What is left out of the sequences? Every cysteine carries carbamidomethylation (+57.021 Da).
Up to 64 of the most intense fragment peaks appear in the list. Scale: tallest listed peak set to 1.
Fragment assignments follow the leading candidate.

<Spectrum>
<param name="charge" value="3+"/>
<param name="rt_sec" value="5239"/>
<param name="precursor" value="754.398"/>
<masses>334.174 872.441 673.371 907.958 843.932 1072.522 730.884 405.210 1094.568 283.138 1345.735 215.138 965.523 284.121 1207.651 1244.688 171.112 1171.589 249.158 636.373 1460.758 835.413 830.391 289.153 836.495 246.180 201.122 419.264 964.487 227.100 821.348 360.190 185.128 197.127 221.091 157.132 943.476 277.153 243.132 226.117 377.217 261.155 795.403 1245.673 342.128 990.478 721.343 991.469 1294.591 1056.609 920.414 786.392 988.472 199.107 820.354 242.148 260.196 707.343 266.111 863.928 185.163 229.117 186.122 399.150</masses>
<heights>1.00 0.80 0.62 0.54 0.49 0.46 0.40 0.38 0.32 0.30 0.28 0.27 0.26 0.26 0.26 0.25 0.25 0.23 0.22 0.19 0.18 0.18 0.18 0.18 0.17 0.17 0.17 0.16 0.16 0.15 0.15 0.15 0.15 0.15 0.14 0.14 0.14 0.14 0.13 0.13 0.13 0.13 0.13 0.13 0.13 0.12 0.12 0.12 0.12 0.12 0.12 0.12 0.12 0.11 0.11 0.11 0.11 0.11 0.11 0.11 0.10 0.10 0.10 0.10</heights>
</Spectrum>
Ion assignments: 246.180 = y2, 1056.609 = y9, 1244.688 = y11, 1345.735 = y12, 673.371 = y12++, 1460.758 = y13, 730.884 = y13++, 795.403 = y14++, 843.932 = y15++, 872.441 = y16++, 907.958 = y17++, 171.112 = b2, 334.174 = b3, 835.413 = y15-NH3++, 863.928 = y16-NH3++, 157.132 = internal LA-CO, 185.128 = internal LA, 199.107 = internal PQ(deam)-CO, 221.091 = internal GY, 226.117 = internal AGP, 227.100 = internal PQ(deam), 242.148 = internal LAG, 249.158 = internal YL-CO, 277.153 = internal YL, 284.121 = internal GPQ(deam), 342.128 = internal PQ(deam)D, 399.150 = internal GPQ(deam)D, 405.210 = internal GYLA
Best hit: IGYLAGPQ(deam)DTSTGQERLNLVK - confident
Monoisotopic mass: 2260.1699 Da
Bonds covered: 11 of 20
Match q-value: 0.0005
Precursor neutral mass: 2260.172 Da

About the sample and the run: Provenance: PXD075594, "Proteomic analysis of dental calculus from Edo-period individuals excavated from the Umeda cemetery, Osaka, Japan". Recorded for this sample: organism: Homo sapiens; material: dental calculus (archaeological). The digestion used trypsin. The peptide ions were fragmented by HCD; the mass spectrometer was Q Exactive Plus.